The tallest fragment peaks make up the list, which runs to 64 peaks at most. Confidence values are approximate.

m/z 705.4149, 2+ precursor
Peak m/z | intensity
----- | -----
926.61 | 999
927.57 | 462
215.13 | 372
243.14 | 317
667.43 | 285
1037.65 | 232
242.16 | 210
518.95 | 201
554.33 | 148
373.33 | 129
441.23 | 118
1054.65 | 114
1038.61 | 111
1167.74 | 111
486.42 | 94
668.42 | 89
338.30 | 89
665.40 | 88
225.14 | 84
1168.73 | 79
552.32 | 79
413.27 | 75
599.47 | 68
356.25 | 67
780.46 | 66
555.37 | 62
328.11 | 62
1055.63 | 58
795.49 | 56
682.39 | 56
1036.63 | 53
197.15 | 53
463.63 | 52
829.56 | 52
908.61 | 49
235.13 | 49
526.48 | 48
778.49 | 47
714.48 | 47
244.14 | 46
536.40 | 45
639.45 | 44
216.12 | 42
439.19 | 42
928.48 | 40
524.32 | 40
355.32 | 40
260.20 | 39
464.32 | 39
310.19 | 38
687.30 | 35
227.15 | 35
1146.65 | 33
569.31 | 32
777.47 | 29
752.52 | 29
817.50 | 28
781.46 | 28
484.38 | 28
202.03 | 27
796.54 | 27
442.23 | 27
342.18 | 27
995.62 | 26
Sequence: EIIQPDDIILIK, high
Formula: C65H112N14O20; Intensity explained: 62%; Cleavages seen: 9 of 11; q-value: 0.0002; Measured neutral mass: 1408.815 Da
Ion assignments: y2 +IK (260.20), y3 +L (373.33), y4 +I (486.42), y5 +I (599.47), y6 +D (714.48), y7 +D (829.56), y8 +P (926.61), y9 +Q (1054.65), y10 +I (1167.74), b2 +EI (243.14), b4 +IQ (484.38), y2-H2O (242.16), y3-H2O (355.32), y8-H2O (908.61), y9-H2O (1036.63), y9-H2O²⁺ (518.95), b2-H2O (225.14), b3-H2O (338.30), a2 (215.13), b9 or y9-NH3 (1037.65), y8 isotope (927.57), y9 isotope (1055.63), y10 isotope (1168.73)

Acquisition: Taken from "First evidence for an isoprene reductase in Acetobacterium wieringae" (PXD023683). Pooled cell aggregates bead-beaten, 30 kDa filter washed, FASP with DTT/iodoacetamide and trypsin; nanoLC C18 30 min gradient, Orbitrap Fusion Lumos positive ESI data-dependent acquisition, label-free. Recorded for this sample: organism: enrichment culture (Acetobacterium wieringae and Comamonas sp.); material: cells; medium: H2/bicarbonate minimal medium; treatment: no isoprene; time: 10 days. Proteins were digested with trypsin. MS2 spectra: HCD, acquired on Orbitrap Fusion Lumos. MS2 resolution: low (0.5 m/z tolerance).